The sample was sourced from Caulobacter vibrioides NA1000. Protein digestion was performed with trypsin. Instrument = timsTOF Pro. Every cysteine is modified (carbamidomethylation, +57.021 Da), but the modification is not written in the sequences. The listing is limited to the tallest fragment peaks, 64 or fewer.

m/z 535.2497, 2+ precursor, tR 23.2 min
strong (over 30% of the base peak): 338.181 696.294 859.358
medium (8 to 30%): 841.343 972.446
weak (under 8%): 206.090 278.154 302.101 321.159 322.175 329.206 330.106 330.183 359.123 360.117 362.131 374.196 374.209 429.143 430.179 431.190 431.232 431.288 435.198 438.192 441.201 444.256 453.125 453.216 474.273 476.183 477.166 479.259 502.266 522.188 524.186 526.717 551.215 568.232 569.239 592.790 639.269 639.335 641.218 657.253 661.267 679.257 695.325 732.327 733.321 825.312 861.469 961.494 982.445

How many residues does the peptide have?
9 amino acid residues.

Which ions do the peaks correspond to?
338.181 (y2), 453.216 (y3), 568.232 (y4), 639.269 (y5), 696.294 (y6), 859.358 (y7), 430.179 (y7^2), 972.446 (y8), 374.209 (b3), 431.232 (b4), 502.266 (b5), 732.327 (b7), 321.159 (y2-NH3), 435.198 (y3-H2O), 551.215 (y4-NH3), 679.257 (y6-NH3), 841.343 (y7-H2O), 474.273 (a5), 302.101 (int(ADD))

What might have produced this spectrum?
PIYGADDYR (99%)

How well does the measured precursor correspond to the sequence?
Since the calculated m/z is 535.2511, the error works out to -2.6 ppm.